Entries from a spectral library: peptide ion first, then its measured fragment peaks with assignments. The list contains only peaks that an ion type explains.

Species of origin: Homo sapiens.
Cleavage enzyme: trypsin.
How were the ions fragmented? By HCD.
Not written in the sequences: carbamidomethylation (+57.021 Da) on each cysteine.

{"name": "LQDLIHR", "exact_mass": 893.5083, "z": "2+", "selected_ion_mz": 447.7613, "ions": [[110.072, 8, "immonium H"], [158.092, 2, "y1-NH3"], [175.119, 24, "y1"], [201.124, 2, "int. DL-CO"], [214.155, 1, "a2"], [225.124, 11, "b2-NH3"], [229.118, 2, "int. DL"], [242.150, 13, "b2"], [244.093, 6, "int. QD"], [294.168, 2, "y2-H2O"], [295.151, 7, "y2-NH3"], [312.179, 18, "y2"], [340.151, 4, "b3-NH3"], [357.177, 15, "b3"], [382.214, 14, "y6-H2O²⁺"], [382.709, 23, "y6-NH3²⁺"], [391.219, 5, "y6²⁺"], [408.234, 3, "y3-NH3"], [425.263, 18, "y3"], [442.266, 1, "a4"], [470.260, 2, "b4"], [521.324, 2, "y4-NH3"], [538.347, 32, "y4"], [635.362, 2, "y5-H2O"], [636.349, 6, "y5-NH3"], [653.374, 100, "y5"], [763.425, 2, "y6-H2O"], [764.407, 20, "y6-NH3"], [781.432, 26, "y6"]]}
Estimated confidence: 0.98

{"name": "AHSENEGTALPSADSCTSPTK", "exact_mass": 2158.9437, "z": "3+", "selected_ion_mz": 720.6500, "ions": [[102.055, 15, "immonium E"], [110.072, 52, "immonium H"], [129.102, 100, "y1-H2O"], [130.086, 15, "y1-NH3"], [147.113, 18, "y1"], [209.102, 14, "b2"], [345.213, 15, "y3"], [371.156, 6, "int. PSAD"], [404.663, 12, "b8-H2O²⁺"], [575.755, 7, "y11²⁺"], [576.261, 7, "y11²⁺ M+1"], [668.261, 12, "b6"], [725.277, 5, "b7"], [780.350, 15, "y7"], [808.311, 24, "b8-H2O"], [826.329, 16, "b8"], [879.353, 23, "b9-H2O"], [895.375, 13, "y8"], [897.367, 39, "b9"], [966.423, 15, "y9"], [1010.437, 6, "b10"], [1053.452, 29, "y10"], [1150.505, 59, "y11"]]}
Estimated confidence: 0.90

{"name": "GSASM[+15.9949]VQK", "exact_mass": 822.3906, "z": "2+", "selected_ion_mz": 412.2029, "ions": [[101.071, 2, "immonium Q"], [117.066, 41, "a2"], [127.050, 6, "b2-H2O"], [129.103, 21, "y1-H2O"], [130.087, 13, "y1-NH3"], [131.082, 24, "int. SA-CO"], [145.061, 41, "b2"], [147.113, 31, "y1"], [159.077, 19, "int. SA"], [198.088, 29, "b3-H2O"], [216.099, 2, "b3"], [219.117, 2, "int. M[+15.9949]V-CO"], [228.135, 5, "int. VQ"], [235.075, 11, "int. SM[+15.9949]"], [247.110, 3, "int. M[+15.9949]V"], [257.162, 11, "y2-H2O"], [258.145, 20, "y2-NH3"], [261.142, 2, "y4²⁺"], [272.659, 4, "y5-CH4SO²⁺"], [275.172, 24, "y2"], [285.119, 3, "b4-H2O"], [288.102, 3, "int. ASM[+15.9949]-H2O"], [295.651, 3, "y5-H2O²⁺"], [303.130, 2, "b4"], [304.658, 11, "y5²⁺"], [306.112, 12, "int. ASM[+15.9949]"], [308.178, 6, "y6-CH4SO²⁺"], [331.172, 6, "y6-H2O²⁺"], [334.144, 8, "int. SM[+15.9949]V"], [340.176, 12, "y6²⁺"], [351.696, 3, "y7-CH4SO²⁺"], [374.240, 22, "y3"], [374.688, 12, "y7-H2O²⁺"], [375.173, 4, "int. M[+15.9949]VQ"], [380.205, 3, "p-CH4SO²⁺"], [383.693, 7, "y7²⁺"], [403.198, 14, "p-H2O²⁺"], [405.179, 6, "int. ASM[+15.9949]V"], [432.154, 5, "b5-H2O"], [450.166, 2, "b5"], [457.281, 7, "y4-CH4SO"], [462.206, 3, "int. SM[+15.9949]VQ"], [521.277, 21, "y4"], [531.221, 3, "b6-H2O"], [544.310, 30, "y5-CH4SO"], [590.297, 3, "y5-H2O"], [591.283, 7, "y5-NH3"], [608.308, 100, "y5"], [615.347, 34, "y6-CH4SO"], [659.281, 2, "b7-H2O"], [661.338, 5, "y6-H2O"], [662.320, 4, "y6-NH3"], [679.346, 75, "y6"], [766.375, 2, "y7"]]}
Estimated confidence: 0.99